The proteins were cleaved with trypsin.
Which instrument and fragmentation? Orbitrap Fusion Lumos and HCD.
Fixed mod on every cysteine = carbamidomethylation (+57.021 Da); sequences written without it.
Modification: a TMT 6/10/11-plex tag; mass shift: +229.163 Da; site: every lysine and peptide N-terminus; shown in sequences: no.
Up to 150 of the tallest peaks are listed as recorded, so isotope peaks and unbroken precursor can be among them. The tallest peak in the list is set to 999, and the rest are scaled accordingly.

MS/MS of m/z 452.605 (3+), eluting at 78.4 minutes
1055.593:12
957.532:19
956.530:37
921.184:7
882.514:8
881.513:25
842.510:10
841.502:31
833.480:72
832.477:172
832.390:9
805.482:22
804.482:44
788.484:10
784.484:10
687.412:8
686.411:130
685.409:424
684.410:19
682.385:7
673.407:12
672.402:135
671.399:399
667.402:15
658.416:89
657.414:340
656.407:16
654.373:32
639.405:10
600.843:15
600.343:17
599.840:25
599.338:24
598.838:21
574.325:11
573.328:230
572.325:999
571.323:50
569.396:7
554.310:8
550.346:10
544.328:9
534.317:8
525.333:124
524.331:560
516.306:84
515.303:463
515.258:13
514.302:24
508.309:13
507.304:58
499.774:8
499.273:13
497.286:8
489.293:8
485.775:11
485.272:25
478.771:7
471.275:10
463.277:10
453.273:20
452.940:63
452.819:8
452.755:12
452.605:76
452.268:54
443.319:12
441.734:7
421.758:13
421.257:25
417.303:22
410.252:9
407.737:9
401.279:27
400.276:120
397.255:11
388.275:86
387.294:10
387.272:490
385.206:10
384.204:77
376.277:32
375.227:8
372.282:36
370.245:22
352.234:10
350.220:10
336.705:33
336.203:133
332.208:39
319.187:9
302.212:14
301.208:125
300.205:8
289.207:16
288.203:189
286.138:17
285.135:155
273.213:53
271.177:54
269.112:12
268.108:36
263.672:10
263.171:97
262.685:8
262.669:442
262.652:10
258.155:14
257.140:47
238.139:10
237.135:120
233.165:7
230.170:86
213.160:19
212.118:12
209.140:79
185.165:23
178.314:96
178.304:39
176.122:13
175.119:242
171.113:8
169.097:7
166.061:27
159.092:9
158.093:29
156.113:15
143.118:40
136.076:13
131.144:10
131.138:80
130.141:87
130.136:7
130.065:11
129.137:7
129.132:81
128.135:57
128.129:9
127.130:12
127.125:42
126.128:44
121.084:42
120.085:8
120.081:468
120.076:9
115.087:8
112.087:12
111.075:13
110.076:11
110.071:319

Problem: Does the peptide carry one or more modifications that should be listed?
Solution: No, none to report.

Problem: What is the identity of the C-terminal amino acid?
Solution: Arginine [R].

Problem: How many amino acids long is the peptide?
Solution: A total of 10 residues.

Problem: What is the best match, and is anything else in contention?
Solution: AVDGIFHVLR
ID confidence: 0.99

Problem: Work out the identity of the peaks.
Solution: H immonium 110.07, H immonium iso1 111.08, R-NH3 immonium 112.09, F immonium 120.08, F immonium iso1 121.08, tag reporter 126.13, tag reporter 127.13, tag reporter 127.13, tag reporter 128.13, tag reporter 128.14, tag reporter 129.13, tag reporter 129.14, tag reporter 130.14, tag reporter 130.14, tag reporter 131.14, tag reporter 131.14, int. GI-CO 143.12, y1-NH3 158.09, int. GI 171.11, y1 175.12, y1 iso1 176.12, int. VL-CO 185.17, int. HV-CO 209.14, int. VL 213.16, cleaved tag 230.17, int. HV 237.14, int. HV iso1 238.14, int. FH-CO 257.14, y4++ 262.67, y4++ iso1 263.17, y4++ iso2 263.67, y2-NH3 271.18, a1 273.21, int. FH 285.14, int. DGI 286.14, y2 288.20, y2 iso1 289.21, b1 301.21, b1 iso1 302.21, y5++ 336.20, y5++ iso1 336.71, int. HVL 350.22, y3-NH3 370.25, a2 372.28, int. FHV 384.20, int. VDGI 385.21, y3 387.27, y3 iso1 388.28, b2 400.28, b2 iso1 401.28, y7++ 421.26, y7++ iso1 421.76, precursor+++ 452.61, precursor+++ iso1 452.94, precursor+++ iso2 453.27, y8++ 478.77, b7++ 485.27, b7++ iso1 485.78, int. IFHV 497.29, y4-NH3 507.30, y4-NH3 iso1 508.31, b3 515.30, b3 iso1 516.31, y4 524.33, y4 iso1 525.33, a4 544.33, b4-H2O 554.31, b4 572.33, b4 iso1 573.33, b4 iso2 574.33, y5-NH3 654.37, a5 657.41, a5 iso1 658.42, b5-H2O 667.40, y5 671.40, y5 iso1 672.40, y5 iso2 673.41, b5 685.41, b5 iso1 686.41, b5 iso2 687.41, y6 784.48, a6 804.48, a6 iso1 805.48, b6 832.48, b6 iso1 833.48, y7 841.50, y7 iso1 842.51, y8 956.53, y8 iso1 957.53, y9 1055.59

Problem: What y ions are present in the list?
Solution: y1, y2, y3, y4, y5, y6, y7, y8 and y9.